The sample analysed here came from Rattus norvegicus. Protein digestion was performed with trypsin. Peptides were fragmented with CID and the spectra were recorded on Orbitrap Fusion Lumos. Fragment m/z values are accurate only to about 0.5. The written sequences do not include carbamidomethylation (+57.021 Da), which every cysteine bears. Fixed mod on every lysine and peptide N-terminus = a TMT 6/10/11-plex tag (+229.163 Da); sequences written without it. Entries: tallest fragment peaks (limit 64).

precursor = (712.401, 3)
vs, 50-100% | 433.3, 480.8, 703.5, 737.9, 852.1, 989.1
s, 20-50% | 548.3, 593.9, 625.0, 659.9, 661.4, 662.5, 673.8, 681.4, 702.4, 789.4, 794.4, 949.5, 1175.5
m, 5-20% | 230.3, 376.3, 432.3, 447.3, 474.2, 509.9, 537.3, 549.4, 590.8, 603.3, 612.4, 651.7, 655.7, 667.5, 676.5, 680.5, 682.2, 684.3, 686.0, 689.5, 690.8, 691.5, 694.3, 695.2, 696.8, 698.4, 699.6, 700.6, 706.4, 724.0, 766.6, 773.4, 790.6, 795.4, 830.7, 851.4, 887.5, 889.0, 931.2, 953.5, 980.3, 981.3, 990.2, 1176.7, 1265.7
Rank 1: EKEDLLCGAIDGK
Est. probability: 0.99
Chemical formula: C84[13C]12H162N19[15N]3O29S; Calculated mass: 2134.1912 Da; Cleavages seen: 10 of 12; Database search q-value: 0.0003; Source protein: Cation-independent mannose-6-phosphate receptor (Igf2r, G3V824); Position in protein: 462-474
Annotation: 376.3 -> y1, 433.3 -> y2, 480.8 -> b4++, 537.3 -> b5++, 548.3 -> y3, 549.4 -> y3 M+1, 593.9 -> b6++, 661.4 -> y4, 673.8 -> b7++, 698.4 -> b2-H2O, 699.6 -> b2-H2O M+1, 702.4 -> b8++, 706.4 -> p-H2O+++, 737.9 -> b9++, 789.4 -> y6, 790.6 -> y6 M+1, 794.4 -> b10++, 852.1 -> b11++, 889.0 -> y12++, 949.5 -> y7, 1175.5 -> y9, 1176.7 -> y9 M+1